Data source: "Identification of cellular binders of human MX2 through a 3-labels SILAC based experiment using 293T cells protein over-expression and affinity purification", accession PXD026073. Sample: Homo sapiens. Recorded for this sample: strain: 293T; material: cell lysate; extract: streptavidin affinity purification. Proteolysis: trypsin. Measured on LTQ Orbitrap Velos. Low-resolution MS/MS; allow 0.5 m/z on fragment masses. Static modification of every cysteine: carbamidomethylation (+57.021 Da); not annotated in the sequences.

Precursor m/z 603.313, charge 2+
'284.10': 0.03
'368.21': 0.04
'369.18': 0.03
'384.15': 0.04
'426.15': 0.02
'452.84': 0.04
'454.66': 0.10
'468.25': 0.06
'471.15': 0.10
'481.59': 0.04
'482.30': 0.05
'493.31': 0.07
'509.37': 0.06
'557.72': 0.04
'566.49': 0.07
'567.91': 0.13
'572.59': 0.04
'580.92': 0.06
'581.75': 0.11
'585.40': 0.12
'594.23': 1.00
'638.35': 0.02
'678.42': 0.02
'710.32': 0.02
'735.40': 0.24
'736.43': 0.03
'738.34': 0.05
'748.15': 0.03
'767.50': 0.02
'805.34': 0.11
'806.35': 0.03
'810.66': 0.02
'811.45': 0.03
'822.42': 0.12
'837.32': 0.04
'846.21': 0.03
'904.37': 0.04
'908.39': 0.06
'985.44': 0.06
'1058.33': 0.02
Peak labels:
y7²⁺	368.21
y3	369.18
b3	384.15
y4	468.25
b4	471.15
y9²⁺	493.31
prec-H2O²⁺	594.23
y6	638.35
a7	710.32
y7	735.40
y7 isotope	736.43
b7	738.34
y8-NH3	805.34
y8-NH3 isotope	806.35
y8	822.42
b8	837.32
y9	985.44
ID: GYYSPGIVSTR[Label:13C(6)] - 90%
Chemical formula: C48[13C]6H82N14O17 | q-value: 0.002 | Protein match: General transcription factor 3C polypeptide 1 (GTF3C1, Q12789) | Position in protein: 1650-1660 | Stretches of unproven order: G1-Y2, G6-I7, S9-R11